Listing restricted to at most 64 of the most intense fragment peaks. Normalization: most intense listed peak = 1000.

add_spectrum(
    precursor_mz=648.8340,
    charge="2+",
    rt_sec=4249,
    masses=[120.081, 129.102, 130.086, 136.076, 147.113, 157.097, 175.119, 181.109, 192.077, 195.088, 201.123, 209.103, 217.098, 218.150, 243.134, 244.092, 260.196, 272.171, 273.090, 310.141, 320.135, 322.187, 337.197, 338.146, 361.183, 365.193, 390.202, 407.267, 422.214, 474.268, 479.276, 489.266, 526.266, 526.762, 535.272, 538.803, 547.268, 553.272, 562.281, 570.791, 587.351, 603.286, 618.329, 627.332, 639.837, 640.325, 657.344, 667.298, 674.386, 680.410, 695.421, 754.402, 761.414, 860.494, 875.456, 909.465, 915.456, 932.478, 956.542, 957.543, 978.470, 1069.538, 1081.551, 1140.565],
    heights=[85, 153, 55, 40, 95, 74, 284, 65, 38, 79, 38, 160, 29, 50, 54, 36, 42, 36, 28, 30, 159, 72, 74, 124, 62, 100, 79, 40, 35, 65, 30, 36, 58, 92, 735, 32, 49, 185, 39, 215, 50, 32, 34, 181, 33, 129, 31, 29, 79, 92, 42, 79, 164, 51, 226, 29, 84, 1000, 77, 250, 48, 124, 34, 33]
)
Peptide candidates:
1) (carb)-IAHGNSSIIADR	almost certain
Molecular formula: C53H89N19O19 | Calculated monoisotopic mass: 1295.6582 Da | Mass error: -3.7 ppm | Bond coverage: 10 of 11 | From protein: C-1-tetrahydrofolate synthase, cytoplasmic (MTHFD1, P11586) | Organism: Homo sapiens | Order not fixed by the main ion series: A10-D11
Peak identities:
ion	m/z
y9+	932.478
y10++	535.272
y1+	175.119
y8+	875.456
y11++	570.791
b11-NH3++	553.272
y7+	761.414
internal AH	209.103
a1+	129.102
prec-NH3++	640.325
y10+	1069.538
b3+	365.193
y10-NH3++	526.762
y9-NH3+	915.456
y6+	674.386
internal HG	195.088
a3+	337.197
b1+	157.097
y4+	474.268
internal AH-CO	181.109
y3+	361.183
y10-H2O++	526.266
y5+	587.351
y11-NH3++	562.281
internal SI	201.123
b4+	422.214
y11+	1140.565

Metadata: Sampled organism(s): Homo sapiens. Conditions of this sample: run type: fraction series; strain: HEK293; material: cells; dose: 250 µg peptide; fraction: 04. The technique used to fragment the peptides was HCD.